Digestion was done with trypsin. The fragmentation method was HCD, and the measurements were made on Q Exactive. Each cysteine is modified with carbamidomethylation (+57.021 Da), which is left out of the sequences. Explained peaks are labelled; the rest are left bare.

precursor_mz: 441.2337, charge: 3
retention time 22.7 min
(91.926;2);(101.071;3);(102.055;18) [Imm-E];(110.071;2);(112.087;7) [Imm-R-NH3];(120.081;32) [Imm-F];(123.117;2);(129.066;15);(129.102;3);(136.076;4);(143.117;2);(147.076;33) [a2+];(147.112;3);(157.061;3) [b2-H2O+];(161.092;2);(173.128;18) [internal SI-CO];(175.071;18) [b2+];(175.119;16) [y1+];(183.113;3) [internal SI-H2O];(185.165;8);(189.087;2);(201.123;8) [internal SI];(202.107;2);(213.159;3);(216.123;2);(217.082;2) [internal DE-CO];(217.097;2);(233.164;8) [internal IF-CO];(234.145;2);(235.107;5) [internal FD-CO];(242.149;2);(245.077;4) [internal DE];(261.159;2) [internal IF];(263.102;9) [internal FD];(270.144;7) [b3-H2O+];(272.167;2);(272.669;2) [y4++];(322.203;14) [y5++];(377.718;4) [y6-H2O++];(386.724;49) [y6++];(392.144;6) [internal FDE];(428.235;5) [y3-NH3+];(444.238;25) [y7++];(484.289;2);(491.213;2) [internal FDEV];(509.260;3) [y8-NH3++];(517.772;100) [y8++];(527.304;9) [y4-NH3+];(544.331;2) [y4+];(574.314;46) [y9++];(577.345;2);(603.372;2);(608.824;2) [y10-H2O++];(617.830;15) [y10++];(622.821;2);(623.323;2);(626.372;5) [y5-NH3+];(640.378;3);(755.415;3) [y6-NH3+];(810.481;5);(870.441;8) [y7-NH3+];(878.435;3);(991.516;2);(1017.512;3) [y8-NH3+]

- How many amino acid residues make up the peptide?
  The peptide is 11 residues long.

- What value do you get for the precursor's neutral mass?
  The value is 1320.679 Da, the product of (m/z − 1.00728) and 3.

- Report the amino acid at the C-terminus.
  Arginine, written R.

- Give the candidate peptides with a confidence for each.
  SSIFDEVVNRR
Confidence: 99%
Other contenders: -

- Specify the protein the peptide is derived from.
  cysteine-S-conjugate beta-lyase (Cthe_2800, A3DJ70, Acetivibrio thermocellus), residues 2 to 12.

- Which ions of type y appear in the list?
  y1, y4, y5, y6, y7, y8, y9 and y10.